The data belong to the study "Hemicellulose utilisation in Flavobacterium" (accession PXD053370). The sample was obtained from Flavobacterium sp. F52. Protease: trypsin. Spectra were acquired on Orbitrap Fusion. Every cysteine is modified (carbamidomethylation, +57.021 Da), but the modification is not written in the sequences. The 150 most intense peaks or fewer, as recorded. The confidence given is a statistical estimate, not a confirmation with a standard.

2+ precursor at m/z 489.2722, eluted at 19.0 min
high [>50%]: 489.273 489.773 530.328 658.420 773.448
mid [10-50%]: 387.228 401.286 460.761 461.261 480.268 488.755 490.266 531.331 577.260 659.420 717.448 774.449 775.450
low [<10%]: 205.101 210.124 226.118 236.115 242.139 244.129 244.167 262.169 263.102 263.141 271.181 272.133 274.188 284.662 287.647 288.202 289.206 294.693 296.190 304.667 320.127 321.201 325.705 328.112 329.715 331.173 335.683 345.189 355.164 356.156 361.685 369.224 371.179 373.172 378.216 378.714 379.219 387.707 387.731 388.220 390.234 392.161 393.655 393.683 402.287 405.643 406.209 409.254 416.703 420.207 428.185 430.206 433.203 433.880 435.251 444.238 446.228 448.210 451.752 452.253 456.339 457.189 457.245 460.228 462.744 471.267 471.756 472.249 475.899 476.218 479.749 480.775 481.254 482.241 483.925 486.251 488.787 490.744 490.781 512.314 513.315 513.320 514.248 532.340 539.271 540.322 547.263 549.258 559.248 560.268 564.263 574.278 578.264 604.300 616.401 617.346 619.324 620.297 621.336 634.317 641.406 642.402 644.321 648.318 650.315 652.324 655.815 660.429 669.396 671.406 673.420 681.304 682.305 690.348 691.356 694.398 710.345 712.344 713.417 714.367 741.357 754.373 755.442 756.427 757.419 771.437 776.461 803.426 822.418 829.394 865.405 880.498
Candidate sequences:
1) GFDKEIIR - very strong, 99%
Elemental formula: C44H72N12O13
Calculated monoisotopic mass: 976.5342 Da
Mass error: -4.4 ppm
Peaks accounted for:
int(DK): 244.129
int(FD): 263.102
y2: 288.202
y2 13C: 289.206
y5-NH3 2+: 321.201
y5 2+: 329.715
int(DKE): 373.172
y6 2+: 387.228
y6 2+ 13C: 387.731
y3: 401.286
y3 13C: 402.287
b4-H2O: 430.206
y7-H2O 2+: 451.752
y7-NH3 2+: 452.253
y7 2+: 460.761
y7 2+ 13C: 461.261
prec-H2O 2+: 480.268
int(DKEI): 486.251
prec 2+: 489.273
prec 2+ 13C: 489.773
y4-H2O: 512.314
y4: 530.328
y4 13C: 531.331
b5-H2O: 559.248
b5: 577.260
b5 13C: 578.264
y5: 658.420
y5 13C: 659.420
y5 13C2: 660.429
b6: 690.348
b6 13C: 691.356
y6-H2O: 755.442
y6-NH3: 756.427
y6: 773.448
y6 13C: 774.449
y6 13C2: 775.450
b7: 803.426